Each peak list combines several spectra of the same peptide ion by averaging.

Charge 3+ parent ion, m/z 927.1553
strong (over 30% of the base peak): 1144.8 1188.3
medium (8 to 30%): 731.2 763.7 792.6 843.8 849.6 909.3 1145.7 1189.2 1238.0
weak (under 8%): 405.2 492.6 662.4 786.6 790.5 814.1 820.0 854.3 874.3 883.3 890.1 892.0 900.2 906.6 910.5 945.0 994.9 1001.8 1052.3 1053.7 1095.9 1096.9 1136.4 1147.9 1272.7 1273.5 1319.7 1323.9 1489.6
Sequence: AYAVSPSDTSNLLHPPTSSSSIPIPIK
Probability correct: 90%
Taxon: Schizosaccharomyces pombe
Order not fixed by the main ion series: A1-Y2, P6-D8, T9-L13, P15-K27
Peak labels:
mz,ion
405.2,b4
731.2,y14²⁺ or y21³⁺
763.7,y22³⁺
792.6,y23³⁺
849.6,y25³⁺
874.3,b9-H2O
892.0,y17-H2O²⁺
994.9,y19²⁺
1144.8,y22²⁺
1188.3,y23²⁺
1238.0,y24²⁺
1273.5,y25²⁺
1319.7,b13
1323.9,y13

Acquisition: The biological material was derived from Schizosaccharomyces pombe. The experiment used CID for fragmentation. The fragment scans are low resolution (about ±0.5 m/z).